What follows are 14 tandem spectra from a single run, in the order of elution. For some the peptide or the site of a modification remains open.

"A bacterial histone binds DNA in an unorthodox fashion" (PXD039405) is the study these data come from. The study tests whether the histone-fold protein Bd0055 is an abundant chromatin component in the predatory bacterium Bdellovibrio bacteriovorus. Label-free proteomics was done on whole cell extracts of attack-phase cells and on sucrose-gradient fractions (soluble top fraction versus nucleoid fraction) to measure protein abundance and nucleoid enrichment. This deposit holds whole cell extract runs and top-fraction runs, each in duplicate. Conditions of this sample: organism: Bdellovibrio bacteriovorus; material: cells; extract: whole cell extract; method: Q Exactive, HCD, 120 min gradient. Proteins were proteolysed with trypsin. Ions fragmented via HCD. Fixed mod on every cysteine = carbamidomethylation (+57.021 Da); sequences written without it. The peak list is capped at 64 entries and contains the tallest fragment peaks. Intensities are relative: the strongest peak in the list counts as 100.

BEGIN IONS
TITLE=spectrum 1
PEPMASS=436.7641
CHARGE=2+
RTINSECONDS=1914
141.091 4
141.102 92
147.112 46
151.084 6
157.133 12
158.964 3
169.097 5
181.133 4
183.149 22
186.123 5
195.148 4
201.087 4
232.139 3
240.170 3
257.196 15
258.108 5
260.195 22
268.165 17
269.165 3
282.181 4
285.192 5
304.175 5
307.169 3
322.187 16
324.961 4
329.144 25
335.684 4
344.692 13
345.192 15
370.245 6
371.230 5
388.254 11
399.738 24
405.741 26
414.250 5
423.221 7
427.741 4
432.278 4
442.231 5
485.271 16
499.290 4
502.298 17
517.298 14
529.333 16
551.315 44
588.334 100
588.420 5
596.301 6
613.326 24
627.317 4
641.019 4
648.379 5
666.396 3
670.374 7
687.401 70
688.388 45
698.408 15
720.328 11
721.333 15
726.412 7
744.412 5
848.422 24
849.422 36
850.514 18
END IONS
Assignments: y1 at 147.112, y2 at 260.195, y3 at 388.254, y6 at 744.412, b3 at 370.245, b4 at 485.271, b5 at 613.326, b5++ at 307.169, b6 at 726.412, y3-NH3 at 371.230, b5-NH3 at 596.301
Proposed peptide: KQLDQLK (strong, 90%)
Precursor mass error: +1.1 ppm; Residues whose order the peaks leave open: Q2-L3

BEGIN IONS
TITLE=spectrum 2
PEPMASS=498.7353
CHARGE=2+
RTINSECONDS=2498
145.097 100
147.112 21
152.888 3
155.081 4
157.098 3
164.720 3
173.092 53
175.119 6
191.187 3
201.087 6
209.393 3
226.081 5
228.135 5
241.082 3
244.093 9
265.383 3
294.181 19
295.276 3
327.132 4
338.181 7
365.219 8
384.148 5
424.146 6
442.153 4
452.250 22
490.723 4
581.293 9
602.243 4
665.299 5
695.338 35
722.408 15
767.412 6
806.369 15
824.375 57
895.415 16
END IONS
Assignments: y1 at 147.112, y2 at 294.181, y3 at 365.219, y4 at 452.250, y5 at 581.293, y6 at 695.338, y7 at 824.375, y8 at 895.415, b2 at 173.092, y7-H2O at 806.369, b2-H2O at 155.081, a2 at 145.097, internal AE at 201.087, internal EN-H2O at 226.081, internal EN at 244.093
Proposed peptide: TAENESAFK (very strong, 99%)
Precursor mass error: +0.1 ppm; Residues whose order the peaks leave open: none

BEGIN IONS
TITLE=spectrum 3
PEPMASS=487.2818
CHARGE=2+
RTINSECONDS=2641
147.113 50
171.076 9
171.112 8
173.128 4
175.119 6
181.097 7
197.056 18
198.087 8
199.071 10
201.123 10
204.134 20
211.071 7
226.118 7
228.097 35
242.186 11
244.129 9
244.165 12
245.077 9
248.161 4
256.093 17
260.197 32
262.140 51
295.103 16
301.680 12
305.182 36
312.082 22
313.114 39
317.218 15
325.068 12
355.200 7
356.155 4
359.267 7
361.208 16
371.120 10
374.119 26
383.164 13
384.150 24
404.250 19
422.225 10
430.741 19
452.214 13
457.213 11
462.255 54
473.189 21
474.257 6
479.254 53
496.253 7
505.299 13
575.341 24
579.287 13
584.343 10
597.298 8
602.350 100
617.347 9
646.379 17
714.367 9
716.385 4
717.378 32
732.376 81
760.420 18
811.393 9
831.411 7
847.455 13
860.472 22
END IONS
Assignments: y1 at 147.113, y2 at 260.197, y3 at 359.267, y5 at 617.347, y6 at 732.376, y7 at 860.472, y7++ at 430.741, b2 at 242.186, b6 at 714.367, y7-NH3++ at 422.225, internal DEE at 374.119, internal DEEV at 473.189
Proposed peptide: LKDEEVIK (moderate, 70%); LKDEEVLK (very weak, 25%)

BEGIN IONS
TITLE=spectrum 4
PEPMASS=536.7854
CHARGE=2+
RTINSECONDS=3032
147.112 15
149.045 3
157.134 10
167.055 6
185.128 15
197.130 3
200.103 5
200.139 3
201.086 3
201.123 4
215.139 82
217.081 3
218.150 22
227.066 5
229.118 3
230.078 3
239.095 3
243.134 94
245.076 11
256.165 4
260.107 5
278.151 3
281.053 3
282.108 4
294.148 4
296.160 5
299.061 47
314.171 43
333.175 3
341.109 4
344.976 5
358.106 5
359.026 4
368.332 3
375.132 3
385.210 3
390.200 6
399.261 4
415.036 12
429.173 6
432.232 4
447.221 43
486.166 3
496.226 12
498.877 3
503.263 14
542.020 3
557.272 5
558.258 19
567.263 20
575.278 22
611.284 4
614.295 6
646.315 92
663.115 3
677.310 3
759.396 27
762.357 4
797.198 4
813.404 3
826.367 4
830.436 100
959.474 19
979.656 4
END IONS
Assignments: y1 at 147.112, y2 at 218.150, y3 at 333.175, y4 at 390.200, y5 at 447.221, y6 at 575.278, y7 at 646.315, y8 at 759.396, y9 at 830.436, y10 at 959.474, b2 at 243.134, b3 at 314.171, y2-H2O at 200.139, y2-NH3 at 201.123, y6-H2O at 557.272, y6-NH3 at 558.258, y9-NH3 at 813.404, b3-H2O at 296.160, a2 at 215.139, internal AL-CO at 157.134, internal AL at 185.128, internal AQ at 200.103, internal EA at 201.086, internal GGD at 230.078, internal ALA at 256.165, internal EALA at 385.210
Proposed peptide: LEALAQGGDAK (very strong, 99%)
Precursor mass error: +0.2 ppm; Residues whose order the peaks leave open: none

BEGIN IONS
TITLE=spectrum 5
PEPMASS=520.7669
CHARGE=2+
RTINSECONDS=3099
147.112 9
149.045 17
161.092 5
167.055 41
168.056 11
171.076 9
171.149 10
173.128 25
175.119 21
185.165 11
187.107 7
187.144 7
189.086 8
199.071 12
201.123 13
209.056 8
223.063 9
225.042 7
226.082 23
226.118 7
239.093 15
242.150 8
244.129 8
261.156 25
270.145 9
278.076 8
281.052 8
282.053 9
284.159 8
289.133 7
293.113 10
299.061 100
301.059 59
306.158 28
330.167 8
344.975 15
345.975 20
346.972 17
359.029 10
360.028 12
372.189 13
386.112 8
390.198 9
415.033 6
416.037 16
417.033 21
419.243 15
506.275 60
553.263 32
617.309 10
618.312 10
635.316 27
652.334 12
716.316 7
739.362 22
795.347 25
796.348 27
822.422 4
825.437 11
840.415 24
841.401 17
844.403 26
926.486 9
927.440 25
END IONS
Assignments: y1 at 147.112, y2 at 261.156, y3 at 390.198, y4 at 553.263, y5 at 652.334, y6 at 739.362, y7 at 840.415, y8 at 927.440, b2 at 201.123, y2-NH3 at 244.129, y3-H2O at 372.189, b3-H2O at 284.159, a2 at 173.128
Proposed peptide: LSTSVYENK (very strong, 99%)
Precursor mass error: +0.6 ppm; Residues whose order the peaks leave open: none

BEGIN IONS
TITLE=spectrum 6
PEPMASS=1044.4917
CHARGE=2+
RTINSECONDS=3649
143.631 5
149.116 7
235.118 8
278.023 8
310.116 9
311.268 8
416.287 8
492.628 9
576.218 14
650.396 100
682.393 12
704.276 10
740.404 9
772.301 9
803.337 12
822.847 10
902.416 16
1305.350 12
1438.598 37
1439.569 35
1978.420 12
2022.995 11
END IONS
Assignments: y4 at 416.287, y6 at 650.396, b3 at 310.116, b5 at 576.218, b6 at 704.276, b7 at 803.337, b8 at 902.416, b12 at 1438.598, internal PH at 235.118
Proposed peptide: HGDHEQVVFCNDPHVGLK (strong, 90%)
Precursor mass error: +2.2 ppm; Residues whose order the peaks leave open: H1-D3, H4-E5, F9-D12, P13-H14, V15-K18

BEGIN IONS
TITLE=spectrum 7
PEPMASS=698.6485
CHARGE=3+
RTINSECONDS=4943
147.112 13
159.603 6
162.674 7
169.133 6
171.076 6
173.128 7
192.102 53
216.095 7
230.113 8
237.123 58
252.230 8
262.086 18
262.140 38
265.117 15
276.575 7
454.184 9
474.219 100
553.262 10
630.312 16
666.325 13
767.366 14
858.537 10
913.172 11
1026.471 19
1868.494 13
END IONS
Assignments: y1 at 147.112, y2 at 262.140, y4 at 474.219, y6 at 630.312, y7 at 767.366, y9 at 1026.471, b2 at 265.117, a2 at 237.123, internal TC at 262.086, internal VCHG at 454.184
Proposed peptide: YTCTSINEVVCHGVPDDK (strong, 90%)
Precursor mass error: +2.0 ppm; Residues whose order the peaks leave open: Y1-T2, C3-V9, V10-C11, G13-V14, P15-D16

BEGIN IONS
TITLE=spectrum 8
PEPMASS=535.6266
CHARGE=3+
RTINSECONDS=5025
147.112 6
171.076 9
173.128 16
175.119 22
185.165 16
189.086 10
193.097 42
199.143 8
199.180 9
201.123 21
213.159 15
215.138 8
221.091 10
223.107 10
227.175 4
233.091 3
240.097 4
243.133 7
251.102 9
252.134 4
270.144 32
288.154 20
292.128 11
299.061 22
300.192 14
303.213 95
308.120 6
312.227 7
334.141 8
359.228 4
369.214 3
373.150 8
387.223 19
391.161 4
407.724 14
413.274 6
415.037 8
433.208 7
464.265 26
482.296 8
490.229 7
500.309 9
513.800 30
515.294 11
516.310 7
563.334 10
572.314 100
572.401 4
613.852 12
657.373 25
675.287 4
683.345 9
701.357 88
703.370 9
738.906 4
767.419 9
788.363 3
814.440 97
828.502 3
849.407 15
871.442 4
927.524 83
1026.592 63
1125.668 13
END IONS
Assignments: y1 at 175.119, y2 at 303.213, y4 at 515.294, y5 at 572.314, y6 at 701.357, y7 at 814.440, y7++ at 407.724, y8 at 927.524, y8++ at 464.265, y9 at 1026.592, y9++ at 513.800, y10 at 1125.668, y10++ at 563.334, y11++ at 613.852, y12++ at 657.373, y13++ at 738.906, y14++ at 767.419, b3 at 292.128, y6-H2O at 683.345, internal ST-H2O at 171.076, internal TV-CO at 173.128, internal VL-CO at 185.165, internal ST at 189.086, internal GY-CO at 193.097, internal VV at 199.143, internal LI-CO at 199.180, internal TV at 201.123, internal VL at 213.159, internal IE-CO at 215.138, internal GY at 221.091, internal YS-CO at 223.107, internal LI at 227.175, internal YS-H2O at 233.091, internal IE at 243.133, internal YS at 251.102, internal STV-H2O at 270.144, internal STV at 288.154, internal TVV at 300.192, internal VVL at 312.227, internal STVV at 387.223, internal TVVL at 413.274
Proposed peptide: AGYSTVVLIEGPDKR (very strong, 99%)
Precursor mass error: +0.6 ppm; Residues whose order the peaks leave open: P12-D13

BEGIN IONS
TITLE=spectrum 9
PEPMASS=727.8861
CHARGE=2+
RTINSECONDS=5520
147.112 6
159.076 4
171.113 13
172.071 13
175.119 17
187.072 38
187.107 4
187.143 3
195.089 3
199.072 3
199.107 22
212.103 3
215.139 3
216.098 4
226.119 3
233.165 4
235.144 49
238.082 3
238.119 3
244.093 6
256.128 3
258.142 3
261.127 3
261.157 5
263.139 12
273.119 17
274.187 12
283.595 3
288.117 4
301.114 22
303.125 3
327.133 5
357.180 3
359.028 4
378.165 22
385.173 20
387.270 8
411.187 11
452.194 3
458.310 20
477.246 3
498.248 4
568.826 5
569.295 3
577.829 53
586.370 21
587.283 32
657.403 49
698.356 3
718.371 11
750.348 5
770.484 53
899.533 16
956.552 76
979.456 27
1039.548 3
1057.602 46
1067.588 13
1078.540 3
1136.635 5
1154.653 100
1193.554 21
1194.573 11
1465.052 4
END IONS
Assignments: y1 at 175.119, y2 at 274.187, y3 at 387.270, y4 at 458.310, y5 at 586.370, y6 at 657.403, y7 at 770.484, y8 at 899.533, y9 at 956.552, y10 at 1057.602, y11 at 1154.653, y11++ at 577.829, b3 at 172.071, b4 at 301.114, y11-H2O at 1136.635, y11-H2O++ at 568.826, b11-H2O at 979.456, a4 at 273.119, internal TG at 159.076, internal PT-CO at 171.113, internal GE at 187.072, internal PT at 199.107, internal PTG-H2O at 238.119, internal GGE at 244.093, internal PTG at 256.128, internal TGE at 288.117, internal GEPT at 385.173, internal PTGELA at 569.295
Proposed peptide: GGGEPTGELAQALVR (weak, 50%); GGGEPTGELAQAIVR (weak, 50%)

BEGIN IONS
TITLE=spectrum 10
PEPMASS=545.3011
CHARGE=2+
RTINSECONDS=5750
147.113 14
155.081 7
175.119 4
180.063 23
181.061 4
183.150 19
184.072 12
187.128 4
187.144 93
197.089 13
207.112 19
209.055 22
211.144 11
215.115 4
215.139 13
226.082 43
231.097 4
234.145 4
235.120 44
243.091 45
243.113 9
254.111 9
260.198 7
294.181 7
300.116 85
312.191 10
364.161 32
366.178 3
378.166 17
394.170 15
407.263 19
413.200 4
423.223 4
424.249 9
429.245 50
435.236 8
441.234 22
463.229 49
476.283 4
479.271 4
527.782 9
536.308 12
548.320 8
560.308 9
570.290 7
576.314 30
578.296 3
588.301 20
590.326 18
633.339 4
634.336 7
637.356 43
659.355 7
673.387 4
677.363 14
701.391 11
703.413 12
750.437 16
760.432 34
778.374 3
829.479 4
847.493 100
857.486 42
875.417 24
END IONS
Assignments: y1 at 147.113, y2 at 260.198, y3 at 407.263, y4 at 536.308, y5 at 637.356, y6 at 750.437, y7 at 847.493, y7++ at 424.249, b2 at 243.113, y7-H2O at 829.479, y8-H2O++ at 479.271, b2-NH3 at 226.082, b4-H2O at 435.236, a2 at 215.115, internal PIT-H2O at 294.181, internal PIT at 312.191, internal TEF at 378.166, internal PITE at 441.234, internal PITEF at 588.301, internal PITEFL at 701.391
Proposed peptide: NQPITEFLK (very strong, 99%)
Precursor mass error: +1.0 ppm; Residues whose order the peaks leave open: N1-Q2

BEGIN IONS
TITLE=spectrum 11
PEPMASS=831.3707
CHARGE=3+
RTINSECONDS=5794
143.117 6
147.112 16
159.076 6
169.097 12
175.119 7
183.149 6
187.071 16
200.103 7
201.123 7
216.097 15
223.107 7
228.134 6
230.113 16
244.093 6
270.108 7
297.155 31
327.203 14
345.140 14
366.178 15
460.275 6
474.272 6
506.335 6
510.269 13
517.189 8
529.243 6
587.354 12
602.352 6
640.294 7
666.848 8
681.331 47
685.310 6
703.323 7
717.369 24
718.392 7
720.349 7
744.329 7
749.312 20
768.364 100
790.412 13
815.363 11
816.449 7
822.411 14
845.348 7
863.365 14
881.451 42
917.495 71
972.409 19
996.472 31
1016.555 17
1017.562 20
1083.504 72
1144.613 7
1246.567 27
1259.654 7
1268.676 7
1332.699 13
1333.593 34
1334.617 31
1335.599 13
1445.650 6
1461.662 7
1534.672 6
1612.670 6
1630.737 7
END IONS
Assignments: y1 at 175.119, y4 at 510.269, y6 at 681.331, y7 at 768.364, y8 at 881.451, y9 at 996.472, y10 at 1083.504, y11 at 1246.567, y12 at 1333.593, y13 at 1461.662, b2 at 230.113, b3 at 345.140, b7 at 703.323, b8 at 863.365, b7-H2O at 685.310, b8-H2O at 845.348, internal AS at 159.076, internal PA at 169.097, internal DA at 187.071, internal AQ at 200.103, internal SL at 201.123, internal QS at 216.097, internal QD at 244.093, internal PAQ at 297.155
Proposed peptide: TQDASSLCPAQSYSDISGNATYR (very strong, 99%)
Precursor mass error: -0.8 ppm; Residues whose order the peaks leave open: T1-Q2, A4-L7, P9-A10, G18-N19, A20-Y22

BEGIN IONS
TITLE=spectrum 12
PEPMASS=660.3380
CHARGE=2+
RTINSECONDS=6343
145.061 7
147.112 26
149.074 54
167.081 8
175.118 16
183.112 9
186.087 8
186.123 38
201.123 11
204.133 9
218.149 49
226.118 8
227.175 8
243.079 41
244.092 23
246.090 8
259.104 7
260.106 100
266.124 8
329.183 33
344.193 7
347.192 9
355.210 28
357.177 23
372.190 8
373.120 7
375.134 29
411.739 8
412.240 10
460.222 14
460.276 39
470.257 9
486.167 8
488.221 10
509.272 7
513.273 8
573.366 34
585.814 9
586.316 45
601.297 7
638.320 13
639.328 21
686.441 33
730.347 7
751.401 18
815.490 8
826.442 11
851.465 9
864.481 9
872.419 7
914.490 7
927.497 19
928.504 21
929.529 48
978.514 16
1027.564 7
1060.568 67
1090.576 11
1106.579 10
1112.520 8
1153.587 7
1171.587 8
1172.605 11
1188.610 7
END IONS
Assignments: y1 at 147.112, y2 at 218.149, y3 at 347.192, y4 at 460.276, y6 at 686.441, y7 at 815.490, y8 at 929.529, y9 at 1060.568, b2 at 260.106, y2-NH3 at 201.123, y3-H2O at 329.183, y10-H2O++ at 585.814, b2-NH3 at 243.079, internal II at 227.175, internal NE at 244.092, internal MN at 246.090, internal NEI at 357.177, internal MNE at 375.134, internal NEII at 470.257
Proposed peptide: MQMNEIILEAK (very strong, 99%)
Precursor mass error: -0.8 ppm; Residues whose order the peaks leave open: M1-Q2

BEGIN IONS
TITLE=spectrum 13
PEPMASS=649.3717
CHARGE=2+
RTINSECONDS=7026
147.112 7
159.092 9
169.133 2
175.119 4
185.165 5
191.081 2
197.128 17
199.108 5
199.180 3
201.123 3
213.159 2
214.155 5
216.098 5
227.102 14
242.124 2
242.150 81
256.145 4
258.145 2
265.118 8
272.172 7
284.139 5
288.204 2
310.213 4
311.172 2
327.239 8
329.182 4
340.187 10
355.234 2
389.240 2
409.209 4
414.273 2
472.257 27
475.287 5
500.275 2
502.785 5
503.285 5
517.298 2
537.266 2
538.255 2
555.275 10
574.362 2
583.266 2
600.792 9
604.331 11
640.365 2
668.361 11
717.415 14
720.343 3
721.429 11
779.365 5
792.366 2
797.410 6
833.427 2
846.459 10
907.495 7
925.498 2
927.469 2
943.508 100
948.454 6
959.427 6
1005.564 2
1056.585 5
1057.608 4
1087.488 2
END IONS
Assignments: y1 at 147.112, y3 at 389.240, y4 at 517.298, y5 at 604.331, y6 at 717.415, y7 at 846.459, y8 at 943.508, y8++ at 472.257, y9 at 1056.585, b3 at 242.150, b4 at 355.234, y2-H2O at 258.145, y4-NH3 at 500.275, y8-H2O at 925.498, b10-NH3 at 1005.564, a3 at 214.155, a4 at 327.239, prec-H2O++ at 640.365, internal PE-CO at 199.108, internal LS at 201.123, internal SQ at 216.098, internal PE at 227.102, internal LSQ-H2O at 311.172, internal LSQ at 329.182, internal LPE at 340.187, internal PELSQ at 555.275, internal PELSQI at 668.361
Proposed peptide: GALLPELSQIEK (very strong, 99%)
Precursor mass error: -0.1 ppm; Residues whose order the peaks leave open: G1-L3, I10-E11

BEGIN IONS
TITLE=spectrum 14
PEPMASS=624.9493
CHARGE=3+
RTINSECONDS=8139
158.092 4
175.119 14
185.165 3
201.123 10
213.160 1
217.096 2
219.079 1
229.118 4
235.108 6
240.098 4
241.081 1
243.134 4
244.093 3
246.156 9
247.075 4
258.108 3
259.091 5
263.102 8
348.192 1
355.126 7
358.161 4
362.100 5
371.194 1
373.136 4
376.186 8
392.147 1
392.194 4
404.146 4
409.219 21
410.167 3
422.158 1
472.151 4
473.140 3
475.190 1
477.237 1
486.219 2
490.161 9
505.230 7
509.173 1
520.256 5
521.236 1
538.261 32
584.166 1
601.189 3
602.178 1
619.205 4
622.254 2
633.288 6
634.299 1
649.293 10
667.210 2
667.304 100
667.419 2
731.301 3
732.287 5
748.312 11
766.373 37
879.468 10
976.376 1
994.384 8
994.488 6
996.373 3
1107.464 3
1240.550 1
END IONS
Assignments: y1 at 175.119, y2 at 246.156, y3 at 409.219, y4 at 538.261, y5 at 667.304, y6 at 766.373, y8 at 994.488, y10 at 1240.550, b2 at 263.102, b3 at 376.186, b4 at 505.230, b5 at 633.288, b6 at 748.312, b8 at 994.384, b9 at 1107.464, y1-NH3 at 158.092, y3-NH3 at 392.194, y4-H2O at 520.256, y4-NH3 at 521.236, y5-H2O at 649.293, b8-H2O at 976.376, a2 at 235.108, a3 at 348.192, a4 at 477.237, internal LV-CO at 185.165, internal DI-CO at 201.123, internal LV at 213.160, internal DM-CO at 219.079, internal DI at 229.118, internal EQ-H2O at 240.098, internal EE-H2O at 241.081, internal IE at 243.134, internal QD at 244.093, internal DM at 247.075, internal EQ at 258.108, internal EE at 259.091, internal EQD-H2O at 355.126, internal DIE at 358.161, internal DMD at 362.100, internal IEQ at 371.194, internal EQD at 373.136, internal EEY-H2O at 404.146, internal EEY at 422.158, internal DIEQ at 486.219, internal QDMD at 490.161
Proposed peptide: FDIEQDMDLVEEYAR (weak, 50%); FDLEQDMDLVEEYAR (weak, 50%)